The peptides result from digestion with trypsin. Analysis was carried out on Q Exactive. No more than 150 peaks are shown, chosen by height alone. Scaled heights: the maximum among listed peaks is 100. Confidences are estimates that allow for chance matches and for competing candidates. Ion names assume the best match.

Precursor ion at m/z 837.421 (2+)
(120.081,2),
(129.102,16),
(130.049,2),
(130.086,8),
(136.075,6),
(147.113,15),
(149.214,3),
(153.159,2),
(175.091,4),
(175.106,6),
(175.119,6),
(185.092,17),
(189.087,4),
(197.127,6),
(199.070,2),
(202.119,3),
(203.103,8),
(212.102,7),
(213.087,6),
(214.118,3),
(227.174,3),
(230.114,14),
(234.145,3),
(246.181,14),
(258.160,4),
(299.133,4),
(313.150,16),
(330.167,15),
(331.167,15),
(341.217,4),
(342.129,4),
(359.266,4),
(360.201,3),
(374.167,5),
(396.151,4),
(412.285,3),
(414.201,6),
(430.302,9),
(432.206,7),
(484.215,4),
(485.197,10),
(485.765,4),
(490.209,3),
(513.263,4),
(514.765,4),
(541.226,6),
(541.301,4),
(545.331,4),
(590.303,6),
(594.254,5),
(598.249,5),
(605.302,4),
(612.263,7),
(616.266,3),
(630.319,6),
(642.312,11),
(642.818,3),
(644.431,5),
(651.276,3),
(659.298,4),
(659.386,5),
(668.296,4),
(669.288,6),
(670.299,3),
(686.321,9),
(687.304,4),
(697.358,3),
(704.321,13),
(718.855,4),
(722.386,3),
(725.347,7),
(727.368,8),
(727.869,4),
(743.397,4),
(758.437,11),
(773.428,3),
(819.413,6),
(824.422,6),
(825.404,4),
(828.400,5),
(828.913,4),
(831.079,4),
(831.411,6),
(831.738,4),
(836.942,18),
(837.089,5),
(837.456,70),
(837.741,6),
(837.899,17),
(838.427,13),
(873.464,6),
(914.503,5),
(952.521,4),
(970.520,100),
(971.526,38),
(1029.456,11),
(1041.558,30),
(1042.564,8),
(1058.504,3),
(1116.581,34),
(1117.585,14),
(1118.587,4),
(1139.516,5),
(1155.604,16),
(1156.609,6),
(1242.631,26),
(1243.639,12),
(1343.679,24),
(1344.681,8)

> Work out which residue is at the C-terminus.
Lysine, i.e. K.

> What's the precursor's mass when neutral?
1672.827 Da, the result of (m/z minus 1.00728) times 2.

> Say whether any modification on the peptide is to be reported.
Negative.

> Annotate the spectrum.
129.102 y1-18 | 130.086 y1-17 | 147.113 y1 | 175.106 a2 | 185.092 b2-18 | 189.087 internal TS | 202.119 internal TQ-28 | 203.103 b2 | 212.102 internal TQ-18 | 213.087 internal PD | 214.118 internal VN | 230.114 internal TQ | 246.181 y2 | 313.150 b3-18 | 359.266 y3 | 374.167 internal TSNA | 414.201 b4-18 | 430.302 y4 | 432.206 b4 | 485.765 y9^2 | 541.226 internal PDVND | 545.331 y5 | 612.263 internal PDVNDA | 704.321 b7 | 727.368 y14-18^2 | 727.869 y14-18^2 iso1 | 758.437 y7 | 828.913 prec-17^2 | 873.464 y8 | 970.520 y9 | 971.526 y9 iso1 | 1041.558 y10 | 1042.564 y10 iso1 | 1155.604 y11 | 1156.609 y11 iso1 | 1242.631 y12 | 1243.639 y12 iso1 | 1343.679 y13 | 1344.681 y13 iso1

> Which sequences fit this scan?
TTQTSNAPDVNDAIVK
ID confidence: very strong, 99%

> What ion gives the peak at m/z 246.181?
m/z 246.181 is assigned as y2, that is, the last 2 residues (VK), charge 1+.

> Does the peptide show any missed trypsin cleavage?
Missed sites: 0.